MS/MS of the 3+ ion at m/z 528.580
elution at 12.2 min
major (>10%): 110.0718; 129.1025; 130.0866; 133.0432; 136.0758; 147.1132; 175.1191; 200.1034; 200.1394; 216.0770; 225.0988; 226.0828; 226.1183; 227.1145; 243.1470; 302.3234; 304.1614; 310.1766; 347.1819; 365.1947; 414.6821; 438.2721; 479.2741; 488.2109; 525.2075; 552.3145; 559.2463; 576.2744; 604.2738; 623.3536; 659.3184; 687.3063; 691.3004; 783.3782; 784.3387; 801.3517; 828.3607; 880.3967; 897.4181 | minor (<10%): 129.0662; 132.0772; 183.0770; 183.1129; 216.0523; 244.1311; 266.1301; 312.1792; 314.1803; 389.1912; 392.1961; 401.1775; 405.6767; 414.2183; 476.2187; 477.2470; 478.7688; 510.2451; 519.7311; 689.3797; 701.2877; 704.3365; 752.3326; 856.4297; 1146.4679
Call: SREDAQNC[Carbamidomethyl]ANKYK
Conf.: 99%
Modifications: carbamidomethylation on C8 | Elemental formula: C63H102N22O24S | Calculated mass: 1582.7158 Da | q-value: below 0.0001 | Order not fixed by the main ion series: S1-D4
What each peak is:
- 147.1132: y1
- 310.1766: y2
- 438.2721: y3
- 552.3145: y4
- 623.3536: y5
- 312.1792: y5²⁺
- 783.3782: y6
- 392.1961: y6²⁺
- 897.4181: y7
- 488.2109: b4
- 559.2463: b5
- 687.3063: b6
- 801.3517: b7
- 401.1775: b7²⁺
- 1146.4679: b10
- 129.1025: y1-H2O
- 130.0866: y1-NH3
- 880.3967: y7-NH3
- 227.1145: b2-NH3
- 314.1803: internal-ANK
- 477.2470: internal-ANKY
- 133.0432: immonium C(cam)
- 136.0758: immonium Y

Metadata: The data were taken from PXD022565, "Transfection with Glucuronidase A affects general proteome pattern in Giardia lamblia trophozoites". The sample was obtained from Giardia duodenalis assemblage B. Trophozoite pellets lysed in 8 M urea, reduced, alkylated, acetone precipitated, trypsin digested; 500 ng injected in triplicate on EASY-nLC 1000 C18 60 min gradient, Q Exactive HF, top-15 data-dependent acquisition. The proteins underwent trypsin digestion. These are HCD spectra acquired on Q Exactive HF.